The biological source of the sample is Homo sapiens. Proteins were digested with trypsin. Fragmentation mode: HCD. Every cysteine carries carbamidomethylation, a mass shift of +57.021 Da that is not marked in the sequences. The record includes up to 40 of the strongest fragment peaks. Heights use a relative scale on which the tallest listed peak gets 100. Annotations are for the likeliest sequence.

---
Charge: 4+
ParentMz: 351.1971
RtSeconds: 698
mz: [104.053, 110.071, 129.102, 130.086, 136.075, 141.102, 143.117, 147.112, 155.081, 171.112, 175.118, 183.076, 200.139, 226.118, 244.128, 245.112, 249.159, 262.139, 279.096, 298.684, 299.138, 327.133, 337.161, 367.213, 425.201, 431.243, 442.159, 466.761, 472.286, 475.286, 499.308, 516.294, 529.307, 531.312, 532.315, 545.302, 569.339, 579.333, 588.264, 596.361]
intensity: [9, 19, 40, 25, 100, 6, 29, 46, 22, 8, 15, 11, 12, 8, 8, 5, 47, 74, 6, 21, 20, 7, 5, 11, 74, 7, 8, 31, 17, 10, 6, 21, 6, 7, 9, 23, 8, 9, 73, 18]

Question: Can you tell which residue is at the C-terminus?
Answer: R = arginine.

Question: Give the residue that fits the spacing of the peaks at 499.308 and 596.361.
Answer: The residue matching the gap of 97.053 is proline (P), residue mass 97.053.

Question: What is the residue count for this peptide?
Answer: 13 residues in total.

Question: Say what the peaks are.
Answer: y8^2 at 466.761, y5^2 at 298.684, y9^2 at 516.294, Imm-H at 110.071, y5 at 596.361, y1 at 175.118, y6^2 at 367.213, b2-H2O at 183.076, y5-NH3 at 579.333, y7^2 at 431.243, y4 at 499.308

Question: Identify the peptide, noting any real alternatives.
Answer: EAGLVAQHPPARR
Certainty: 99%

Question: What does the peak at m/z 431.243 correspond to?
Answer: Assignment for m/z 431.243: y7^2, i.e. the last 7 residues (QHPPARR), charge 2+.

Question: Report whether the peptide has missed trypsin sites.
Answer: The peptide has 1, after R12.